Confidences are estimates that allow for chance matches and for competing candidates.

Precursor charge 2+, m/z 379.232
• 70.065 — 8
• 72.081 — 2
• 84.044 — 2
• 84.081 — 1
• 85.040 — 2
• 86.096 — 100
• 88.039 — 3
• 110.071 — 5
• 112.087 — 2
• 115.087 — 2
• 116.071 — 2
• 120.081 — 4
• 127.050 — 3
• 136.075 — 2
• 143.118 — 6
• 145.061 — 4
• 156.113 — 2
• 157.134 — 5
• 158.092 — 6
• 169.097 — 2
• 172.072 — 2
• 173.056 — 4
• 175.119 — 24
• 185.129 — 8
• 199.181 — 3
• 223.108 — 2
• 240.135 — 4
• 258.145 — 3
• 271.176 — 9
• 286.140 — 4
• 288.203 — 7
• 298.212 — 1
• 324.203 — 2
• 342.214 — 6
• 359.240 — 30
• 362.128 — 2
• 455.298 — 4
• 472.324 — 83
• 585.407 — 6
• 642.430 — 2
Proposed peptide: DGILALR
Match confidence: confident, 99%
Calculated monoisotopic mass: 756.4494 Da
Bond coverage: 6 of 6
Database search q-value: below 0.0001
Species: Toxoplasma gondii
Observed mass: 756.449 Da
Fragment annotation: imm(L/I) at 86.096; a1 at 88.039; imm(R-NH3) at 112.087; a2 at 145.061; int. LA-CO at 157.134; y1-NH3 at 158.092; b2 at 173.056; y1 at 175.119; int. LA at 185.129; a3 at 258.145; y2-NH3 at 271.176; b3 at 286.140; y2 at 288.203; int. ILA at 298.212; y3-NH3 at 342.214; y3 at 359.240; y4-NH3 at 455.298; y4 at 472.324; y5 at 585.407; y6 at 642.430

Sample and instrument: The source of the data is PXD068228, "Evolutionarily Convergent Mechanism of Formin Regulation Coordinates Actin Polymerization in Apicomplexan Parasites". Taxonomy: Toxoplasma gondii ME49. Experimental condition: strain: ME49; extract: in-gel tryptic digest. Digestion protease: trypsin. Instrument: Orbitrap Eclipse.